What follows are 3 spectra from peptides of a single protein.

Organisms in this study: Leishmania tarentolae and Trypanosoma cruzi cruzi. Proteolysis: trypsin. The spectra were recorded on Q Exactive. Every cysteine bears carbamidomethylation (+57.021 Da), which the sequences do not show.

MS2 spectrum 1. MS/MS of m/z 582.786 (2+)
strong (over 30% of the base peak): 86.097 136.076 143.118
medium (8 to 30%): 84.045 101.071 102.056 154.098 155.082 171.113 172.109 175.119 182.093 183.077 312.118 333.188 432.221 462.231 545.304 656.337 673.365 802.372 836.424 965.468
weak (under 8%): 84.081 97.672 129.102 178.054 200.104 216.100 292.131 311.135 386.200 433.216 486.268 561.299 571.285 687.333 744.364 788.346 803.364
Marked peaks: 136.08 = immonium Y, 86.10 = immonium L/I, 545.30 = y4, 175.12 = y1, 673.37 = y5, 965.47 = y7, 101.07 = a1, 84.05 = immonium E-H2O, 102.06 = immonium E, 172.11 = a2, 432.22 = y3, 182.09 = b2-H2O, 836.42 = y6, 183.08 = b2-NH3, 656.34 = y5-NH3, 312.12 = b3-NH3, 200.10 = b2, 292.13 = int. YQ, 311.14 = b3-H2O
Proposed peptides: {"QAEYQLQER": 0.99}

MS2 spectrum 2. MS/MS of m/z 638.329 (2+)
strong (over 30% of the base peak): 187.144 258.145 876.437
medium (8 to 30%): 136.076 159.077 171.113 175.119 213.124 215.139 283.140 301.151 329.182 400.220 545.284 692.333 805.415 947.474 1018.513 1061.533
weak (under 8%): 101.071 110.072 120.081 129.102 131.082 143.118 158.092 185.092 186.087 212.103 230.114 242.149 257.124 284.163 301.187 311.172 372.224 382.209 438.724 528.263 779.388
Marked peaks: 876.44 = y7, 258.15 = b3, 329.18 = b4, 1018.51 = y9, 947.47 = y8, 159.08 = b2, 171.11 = int. AV, 545.28 = y4, 400.22 = b5, 175.12 = y1, 242.15 = int. AVA, 311.17 = b4-H2O, 131.08 = a2, 185.09 = int. PS, 120.08 = immonium F, 382.21 = b5-H2O, 779.39 = y6, 372.22 = a5, 143.12 = int. AV-CO, 301.19 = a4, 438.72 = y7++, 158.09 = y1-NH3
Proposed peptides: {"SAVAAPSFPSWR": 0.99}

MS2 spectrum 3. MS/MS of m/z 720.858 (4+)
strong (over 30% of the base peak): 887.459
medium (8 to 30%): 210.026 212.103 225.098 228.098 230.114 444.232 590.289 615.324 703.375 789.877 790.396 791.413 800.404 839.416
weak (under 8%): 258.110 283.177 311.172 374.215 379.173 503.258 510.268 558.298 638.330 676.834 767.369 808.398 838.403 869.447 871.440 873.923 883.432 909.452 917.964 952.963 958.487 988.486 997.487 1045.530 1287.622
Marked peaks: 887.46 = y8, 590.29 = y5, 790.40 = y7, 444.23 = y8++, 225.10 = b2, 703.38 = y6, 789.88 = b15++, 800.40 = y16++, 839.42 = b16++, 374.22 = y3, 1045.53 = y10, 767.37 = b7, 958.49 = y9, 952.96 = b19-H2O++, 638.33 = b6, 510.27 = b5, 676.83 = b13++, 909.45 = b18-H2O++, 873.92 = b17-H2O++, 503.26 = y4, 997.49 = b20++, 869.45 = y8-H2O, 988.49 = b20-H2O++, 379.17 = b4-H2O, 258.11 = int. QE, 838.40 = b8
Proposed peptides: {"HSATLQEATADRAPEVSASAPSLSEAQR": 0.99}
Probably co-isolated: GATVPLIHSPTMSAGQGGGPATR, 3+, precursor 721.70. Ions: 230.11 = b3, 558.30 = y6, 615.32 = y7, 871.44 = y10

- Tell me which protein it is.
  Trichohyalin (LtaPh_2210000, A0A640KG94, Leishmania tarentolae).

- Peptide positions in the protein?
  QAEYQLQER (338-346), HSATLQEATADRAPEVSASAPSLSEAQR (427-454), SAVAAPSFPSWR (665-676).

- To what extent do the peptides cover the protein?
  The peptides cover 49 of the 678 residues, i.e. 7%.